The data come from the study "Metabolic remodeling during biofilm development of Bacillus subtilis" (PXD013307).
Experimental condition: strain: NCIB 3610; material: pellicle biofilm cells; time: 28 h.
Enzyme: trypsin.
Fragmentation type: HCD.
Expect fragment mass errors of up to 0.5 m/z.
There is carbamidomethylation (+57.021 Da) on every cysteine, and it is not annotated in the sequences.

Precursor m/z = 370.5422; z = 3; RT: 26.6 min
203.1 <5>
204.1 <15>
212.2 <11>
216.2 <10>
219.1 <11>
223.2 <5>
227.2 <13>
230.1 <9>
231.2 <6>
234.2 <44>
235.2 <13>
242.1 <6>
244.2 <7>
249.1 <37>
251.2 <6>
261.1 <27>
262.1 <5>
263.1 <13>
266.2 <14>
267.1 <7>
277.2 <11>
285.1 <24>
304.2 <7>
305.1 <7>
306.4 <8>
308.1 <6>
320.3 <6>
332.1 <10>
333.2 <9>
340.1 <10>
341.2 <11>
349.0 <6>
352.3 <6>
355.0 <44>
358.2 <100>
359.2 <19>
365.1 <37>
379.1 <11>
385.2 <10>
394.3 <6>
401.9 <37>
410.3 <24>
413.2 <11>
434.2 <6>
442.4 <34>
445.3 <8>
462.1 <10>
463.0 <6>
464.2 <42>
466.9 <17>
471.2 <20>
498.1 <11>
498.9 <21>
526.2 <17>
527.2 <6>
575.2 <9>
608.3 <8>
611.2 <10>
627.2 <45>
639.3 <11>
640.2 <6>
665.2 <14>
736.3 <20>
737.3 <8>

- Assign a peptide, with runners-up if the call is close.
  LLM[Oxidation]AGHLPGGK [99%]

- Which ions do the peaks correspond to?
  {"204.1": "y2", "227.2": "b2", "261.1": "y3", "320.3": "b6^2", "340.1": "y4-H2O", "358.2": "y4", "359.2": "y4 iso1", "442.4": "y9^2", "445.3": "b4", "471.2": "y5", "498.9": "y10^2", "608.3": "y6", "639.3": "b6", "640.2": "b6 iso1", "665.2": "y7", "736.3": "y8", "737.3": "y8 iso1"}

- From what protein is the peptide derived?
  Uncharacterized protein YojF (yojF, O31858), residues 92 to 102.

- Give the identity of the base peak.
  At m/z 358.2: y4, corresponding to the last 4 residues (PGGK), charge 1+.

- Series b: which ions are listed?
  b2, b4 and b6.

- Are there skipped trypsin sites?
  Zero.